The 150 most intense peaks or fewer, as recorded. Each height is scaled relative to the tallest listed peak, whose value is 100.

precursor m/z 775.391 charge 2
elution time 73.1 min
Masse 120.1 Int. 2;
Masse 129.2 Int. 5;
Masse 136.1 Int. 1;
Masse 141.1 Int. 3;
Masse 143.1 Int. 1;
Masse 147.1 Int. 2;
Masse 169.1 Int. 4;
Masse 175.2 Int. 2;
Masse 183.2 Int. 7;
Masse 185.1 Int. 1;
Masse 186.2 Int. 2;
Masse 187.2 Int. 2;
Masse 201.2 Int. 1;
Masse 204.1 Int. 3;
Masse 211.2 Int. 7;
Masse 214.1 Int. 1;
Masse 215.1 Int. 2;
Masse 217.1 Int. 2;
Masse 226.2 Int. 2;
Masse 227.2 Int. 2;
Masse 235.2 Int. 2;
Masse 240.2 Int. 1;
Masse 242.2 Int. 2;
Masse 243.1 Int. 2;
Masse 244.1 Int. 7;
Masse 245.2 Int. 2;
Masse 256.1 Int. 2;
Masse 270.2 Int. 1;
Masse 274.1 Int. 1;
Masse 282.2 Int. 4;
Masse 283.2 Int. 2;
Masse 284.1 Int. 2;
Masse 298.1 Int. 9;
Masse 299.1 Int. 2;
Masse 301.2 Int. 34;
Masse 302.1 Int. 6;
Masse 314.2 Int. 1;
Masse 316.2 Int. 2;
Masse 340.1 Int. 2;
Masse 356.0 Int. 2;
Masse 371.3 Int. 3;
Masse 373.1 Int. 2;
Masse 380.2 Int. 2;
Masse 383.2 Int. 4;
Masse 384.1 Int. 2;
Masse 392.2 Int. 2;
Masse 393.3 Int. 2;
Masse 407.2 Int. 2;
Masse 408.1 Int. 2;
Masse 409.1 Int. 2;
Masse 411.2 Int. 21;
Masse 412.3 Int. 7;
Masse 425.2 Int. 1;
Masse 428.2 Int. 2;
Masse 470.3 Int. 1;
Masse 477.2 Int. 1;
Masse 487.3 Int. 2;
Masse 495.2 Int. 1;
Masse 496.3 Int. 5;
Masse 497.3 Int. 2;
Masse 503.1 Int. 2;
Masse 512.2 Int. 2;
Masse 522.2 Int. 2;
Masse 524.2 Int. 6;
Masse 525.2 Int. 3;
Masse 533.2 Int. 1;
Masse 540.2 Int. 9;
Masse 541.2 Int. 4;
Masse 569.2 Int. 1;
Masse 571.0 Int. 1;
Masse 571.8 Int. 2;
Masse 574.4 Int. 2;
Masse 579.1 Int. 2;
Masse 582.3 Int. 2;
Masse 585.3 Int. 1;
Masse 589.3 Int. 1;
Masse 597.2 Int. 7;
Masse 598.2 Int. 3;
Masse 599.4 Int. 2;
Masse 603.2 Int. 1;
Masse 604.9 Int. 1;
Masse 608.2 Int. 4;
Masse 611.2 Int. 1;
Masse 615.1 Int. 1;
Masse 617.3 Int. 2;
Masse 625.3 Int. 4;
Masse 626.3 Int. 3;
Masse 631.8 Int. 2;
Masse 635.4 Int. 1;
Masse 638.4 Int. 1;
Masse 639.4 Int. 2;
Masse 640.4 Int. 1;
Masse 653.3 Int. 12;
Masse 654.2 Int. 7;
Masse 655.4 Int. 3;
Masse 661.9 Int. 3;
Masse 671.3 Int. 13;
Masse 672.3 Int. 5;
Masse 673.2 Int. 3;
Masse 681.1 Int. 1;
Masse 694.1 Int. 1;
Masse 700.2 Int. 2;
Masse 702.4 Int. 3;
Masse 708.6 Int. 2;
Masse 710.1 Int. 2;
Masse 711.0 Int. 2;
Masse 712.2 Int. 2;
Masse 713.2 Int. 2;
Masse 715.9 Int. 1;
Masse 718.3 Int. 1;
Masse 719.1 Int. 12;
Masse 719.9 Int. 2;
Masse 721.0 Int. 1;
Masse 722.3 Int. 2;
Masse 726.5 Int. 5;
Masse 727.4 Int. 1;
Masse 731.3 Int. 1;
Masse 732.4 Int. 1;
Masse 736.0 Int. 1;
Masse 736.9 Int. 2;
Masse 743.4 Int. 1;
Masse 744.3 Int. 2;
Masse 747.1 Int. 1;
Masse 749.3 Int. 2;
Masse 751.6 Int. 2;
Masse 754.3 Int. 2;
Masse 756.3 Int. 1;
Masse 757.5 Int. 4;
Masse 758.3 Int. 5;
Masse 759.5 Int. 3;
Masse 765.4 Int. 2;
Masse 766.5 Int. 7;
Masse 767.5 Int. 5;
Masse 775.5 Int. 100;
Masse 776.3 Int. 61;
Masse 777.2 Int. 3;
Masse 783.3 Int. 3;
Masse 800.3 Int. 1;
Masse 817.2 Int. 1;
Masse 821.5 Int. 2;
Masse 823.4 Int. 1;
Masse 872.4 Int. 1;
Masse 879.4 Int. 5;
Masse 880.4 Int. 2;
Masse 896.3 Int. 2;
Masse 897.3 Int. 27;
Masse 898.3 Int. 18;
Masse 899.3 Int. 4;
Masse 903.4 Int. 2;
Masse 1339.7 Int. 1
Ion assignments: 183.2 is a2, 204.1 is y1, 211.2 is b2, 282.2 is b3, 301.2 is y2, 383.2 is a4, 411.2 is b4, 487.3 is y4, 496.3 is a5, 524.2 is b5, 525.2 is b5+i, 574.4 is y5, 625.3 is a6, 653.3 is b6, 671.3 is y6, 672.3 is y6+i, 719.1 is y13(2+), 732.4 is b7-H2O, 766.5 is precursor-H2O(2+), 783.3 is y7-NH3, 800.3 is y7, 879.4 is b8, 897.3 is y8, 898.3 is y8+i, 1339.7 is y12
Candidates, best first:
1. LPAELEPEPSGEPK[Carbamidomethyl] (more likely than not)
Neutral mass: 1548.767 Da

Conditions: The digestion used trypsin. The spectra were recorded with HCD fragmentation. Fragment m/z values are accurate only to about 0.5.